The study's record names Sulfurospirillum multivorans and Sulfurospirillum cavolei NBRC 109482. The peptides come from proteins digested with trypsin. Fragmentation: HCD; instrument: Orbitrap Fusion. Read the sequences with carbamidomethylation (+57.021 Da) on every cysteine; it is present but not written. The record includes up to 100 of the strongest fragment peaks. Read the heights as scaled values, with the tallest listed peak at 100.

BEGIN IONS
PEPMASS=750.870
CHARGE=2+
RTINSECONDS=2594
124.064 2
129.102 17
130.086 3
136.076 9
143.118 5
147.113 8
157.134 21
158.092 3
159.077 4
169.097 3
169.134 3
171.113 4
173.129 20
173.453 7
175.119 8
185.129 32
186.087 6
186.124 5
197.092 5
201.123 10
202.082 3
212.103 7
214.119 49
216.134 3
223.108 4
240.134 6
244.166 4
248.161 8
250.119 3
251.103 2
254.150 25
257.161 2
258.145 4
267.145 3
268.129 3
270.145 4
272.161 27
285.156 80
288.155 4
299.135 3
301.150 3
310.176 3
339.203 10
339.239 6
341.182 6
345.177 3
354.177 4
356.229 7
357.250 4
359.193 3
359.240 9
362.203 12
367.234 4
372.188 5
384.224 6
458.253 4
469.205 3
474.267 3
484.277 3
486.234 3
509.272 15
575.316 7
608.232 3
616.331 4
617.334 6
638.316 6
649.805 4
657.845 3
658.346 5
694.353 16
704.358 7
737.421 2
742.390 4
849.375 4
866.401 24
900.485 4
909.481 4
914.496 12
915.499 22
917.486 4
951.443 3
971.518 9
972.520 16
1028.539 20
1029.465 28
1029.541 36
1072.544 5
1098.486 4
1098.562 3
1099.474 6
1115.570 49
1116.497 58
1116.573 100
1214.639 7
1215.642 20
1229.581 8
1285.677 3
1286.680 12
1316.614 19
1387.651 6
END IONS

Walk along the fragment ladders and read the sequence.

The precursor at m/z 750.870, charge 2+, has a neutral mass of 1499.725 Da.

The y ions, taken from the C-terminus, build up from water plus a proton (19.018):
y1 147.113: +128.095 = K
y2 248.161: +101.048 = T
y3 362.203: +114.042 = N
y4 509.272: +147.069 = F
y5 638.316: +129.044 = E
y7 866.401: +228.085 = perhaps M + P, or N + N (order unknown)
y8 1029.465: +163.064 = Y
y9 1116.497: +87.032 = S
y10 1229.581: +113.084 = L/I
y11 1316.614: +87.033 = S
y12 1387.651: +71.037 = A
Difference between MH+ and the last y ion: 113.08 = L/I

Start at 1.007 (a proton) and follow the b series from the N-terminus:
b2 185.129: +184.122 = perhaps A + L/I (order unknown)
b3 272.161: +87.032 = S

Together the steps give LASLSY<228.085>EFNTK, with each open stretch written as its mass. L = Leu or Ile.

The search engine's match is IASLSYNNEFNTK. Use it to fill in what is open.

Gap 228.085 -> NN (228.086)
The peptide's calculated mass is 1499.726 Da.

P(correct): 0.99
Fragment ions: 129.102 [y1-H2O], 130.086 [y1-NH3], 136.076 [imm Y], 147.113 [y1], 157.134 [a2], 185.129 [b2], 244.166 [a3], 248.161 [y2], 254.150 [b3-H2O], 270.145 [int(SLS-H2O)], 272.161 [b3], 288.155 [int(SLS)], 345.177 [y3-NH3], 359.193 [int(ASLS)], 362.203 [y3], 367.234 [b4-H2O], 509.272 [y4], 617.334 [b6-H2O], 638.316 [y5], 649.805 [y11-H2O++], 849.375 [y7-NH3], 866.401 [y7], 1029.465 [y8], 1098.486 [y9-H2O], 1099.474 [y9-NH3], 1116.497 [y9], 1229.581 [y10], 1316.614 [y11], 1387.651 [y12]
Probably co-isolated: VNAVSGGPIETDALR (2+, m/z 749.90): 175.119 [y1], 214.119 [b2], 285.156 [b3], 359.240 [y3], 384.224 [b4], 474.267 [y4], 575.316 [y5], 704.358 [y6], 914.496 [y8], 971.518 [y9], 1028.539 [y10], 1115.570 [y11], 1214.639 [y12], 1285.677 [y13]